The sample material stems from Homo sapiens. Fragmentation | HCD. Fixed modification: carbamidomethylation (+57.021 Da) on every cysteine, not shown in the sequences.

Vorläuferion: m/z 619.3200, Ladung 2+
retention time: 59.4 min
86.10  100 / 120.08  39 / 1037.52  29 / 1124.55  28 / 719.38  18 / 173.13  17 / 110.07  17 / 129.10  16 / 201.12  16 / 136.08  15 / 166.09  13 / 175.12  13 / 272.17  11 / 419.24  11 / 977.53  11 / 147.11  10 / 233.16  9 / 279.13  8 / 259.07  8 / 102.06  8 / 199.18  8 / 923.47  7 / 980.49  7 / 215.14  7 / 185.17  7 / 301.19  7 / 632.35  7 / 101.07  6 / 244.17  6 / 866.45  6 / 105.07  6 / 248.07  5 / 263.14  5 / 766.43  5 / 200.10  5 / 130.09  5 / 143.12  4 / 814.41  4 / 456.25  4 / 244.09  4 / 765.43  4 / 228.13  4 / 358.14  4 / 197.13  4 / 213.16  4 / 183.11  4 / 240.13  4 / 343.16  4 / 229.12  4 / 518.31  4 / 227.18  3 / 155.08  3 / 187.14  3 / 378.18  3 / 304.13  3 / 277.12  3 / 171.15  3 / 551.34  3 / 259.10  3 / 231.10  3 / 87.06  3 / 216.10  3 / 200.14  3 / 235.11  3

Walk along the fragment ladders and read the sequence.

A neutral mass of 1236.625 Da follows from the precursor at m/z 619.3200 with charge 2+.

y series, read from the C-terminus, starting from water plus a proton (19.018):
y1 175.12: +156.10 = R
y2 272.17: +97.05 = P
y3 419.24: +147.07 = F
y4 518.31: +99.07 = V
y5 632.35: +114.04 = N
y6 719.38: +87.03 = S
y7 866.45: +147.07 = F
y8 923.47: +57.02 = G
y9 980.49: +57.02 = G
y10 1037.52: +57.03 = G
y11 1124.55: +87.03 = S
What remains between the final y ion and the whole peptide (MH+)? 113.08 = L/I

The peptide that matches is ISGGGFSNVFPR, with a calculated mass of 1236.625 Da. The steps do not tell L from I, so the letters chosen there are not shown by the ladders.

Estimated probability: 99%
Peak labels: y1 = 175.12, y2 = 272.17, y3 = 419.24, y4 = 518.31, y5 = 632.35, y6 = 719.38, y7 = 866.45, y8 = 923.47, y9 = 980.49, y10 = 1037.52, y11 = 1124.55, b2 = 201.12, b2-H2O = 183.11, b3-H2O = 240.13, a2 = 173.13, int. FS = 235.11, int. SGGG = 259.10, imm(L/I) = 86.10, imm(N) = 87.06, imm(F) = 120.08